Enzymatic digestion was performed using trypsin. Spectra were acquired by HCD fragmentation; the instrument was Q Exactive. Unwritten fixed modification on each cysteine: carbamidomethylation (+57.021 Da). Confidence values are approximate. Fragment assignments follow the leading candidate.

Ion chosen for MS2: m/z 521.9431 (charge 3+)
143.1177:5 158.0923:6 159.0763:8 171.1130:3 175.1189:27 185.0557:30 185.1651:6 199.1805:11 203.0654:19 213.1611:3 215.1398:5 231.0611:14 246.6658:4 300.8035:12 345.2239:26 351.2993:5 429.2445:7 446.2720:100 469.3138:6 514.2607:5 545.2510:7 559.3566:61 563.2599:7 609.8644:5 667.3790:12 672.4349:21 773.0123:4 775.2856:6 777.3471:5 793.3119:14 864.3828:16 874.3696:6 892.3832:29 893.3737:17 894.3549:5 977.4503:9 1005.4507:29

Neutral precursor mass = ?
Neutral mass: 1562.807 Da; formula: (m/z − 1.00728) × 3.

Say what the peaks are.
m/z 175.1189: y1
m/z 345.2239: y3
m/z 446.2720: y4
m/z 559.3566: y5
m/z 672.4349: y6
m/z 609.8644: y11 2+
m/z 667.3790: y12 2+
m/z 231.0611: b2
m/z 793.3119: b7
m/z 892.3832: b8
m/z 158.0923: y1-NH3
m/z 429.2445: y4-NH3
m/z 874.3696: b8-H2O
m/z 203.0654: a2
m/z 864.3828: a8
m/z 143.1177: internal GL-CO
m/z 159.0763: internal TG
m/z 171.1130: internal GL
m/z 185.1651: internal VL-CO
m/z 213.1611: internal VL
m/z 215.1398: internal IT

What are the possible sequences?
1) DDN[+0.9840]GRFSVLITGLR (prob. 0.98)

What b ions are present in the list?
b2, b7 and b8.